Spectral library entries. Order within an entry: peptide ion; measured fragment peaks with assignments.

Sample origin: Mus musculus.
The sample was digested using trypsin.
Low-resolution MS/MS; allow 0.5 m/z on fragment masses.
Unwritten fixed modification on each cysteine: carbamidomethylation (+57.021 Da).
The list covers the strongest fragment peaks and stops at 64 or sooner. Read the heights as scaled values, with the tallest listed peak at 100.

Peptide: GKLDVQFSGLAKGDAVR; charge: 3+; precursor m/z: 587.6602
102.01 17
110.12 20
120.07 28 immonium F
129.11 100
130.12 28
136.03 48
157.11 17 y1-H2O
169.12 15 b2-NH3
173.13 14
175.17 33 y1
185.11 16
186.10 20 b2
187.04 23
201.10 25
215.17 16
226.05 15
229.18 20
243.10 16
244.14 21
262.23 18
345.25 22 y3
414.24 14 b4
426.26 15
428.48 14
438.25 18 b8²⁺
440.22 17
441.21 15
484.36 17
487.99 14
517.36 30 y5
527.34 20
546.50 15
550.30 15
551.62 19
553.39 27
555.42 15
558.10 20
559.33 15
561.21 20 y11²⁺
567.44 14
569.42 26
570.31 25
571.31 21
576.38 19
578.53 27
616.50 28
618.19 15
619.51 15
620.50 17
626.32 16
629.49 21
642.49 17
645.39 27 y6
646.57 19
654.14 20
664.21 18
688.58 18
691.80 15
708.17 15
716.56 19 y7
732.35 25
739.64 20
789.41 19
973.50 14 y10
Assignment confidence: 0.99

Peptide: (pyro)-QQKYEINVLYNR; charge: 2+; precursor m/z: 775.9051
110.07 8
120.06 8
129.12 100
130.11 9
136.14 16 immonium Y
147.15 5
173.13 5
175.11 18 y1
195.18 5
212.13 6 a2
213.09 7
240.15 19 b2
257.13 5
272.08 9
274.22 5
289.21 12 y2
293.16 6
301.12 5
327.21 7
333.22 8
357.14 5
368.28 8 b3
427.22 6
435.16 9 y3-NH3 or b7-H2O²⁺
452.29 15 y3
453.31 7
462.16 5
479.29 8
503.26 13 a4
513.28 19 b4-H2O
514.24 9
531.30 31 b4
532.28 8 b4+i
559.48 5
561.33 6
565.36 30 y4
566.47 8 y4+i
572.42 5
601.30 5
610.01 12
632.36 6 a5
633.51 8
643.35 5 b5-NH3
656.54 8 y10²⁺
660.39 16 b5
664.34 14 y5
692.49 6
744.02 6
745.27 6
761.37 7 y6-NH3
767.42 11
773.41 6 b6
778.49 43 y6
779.45 14 y6+i
849.02 5
891.56 48 y7
892.52 20 y7+i
899.59 7
937.28 5
1003.55 7 y8-NH3
1020.57 50 y8
1021.61 25 y8+i
1183.68 43 y9
1184.64 22 y9+i
Assignment confidence: 0.99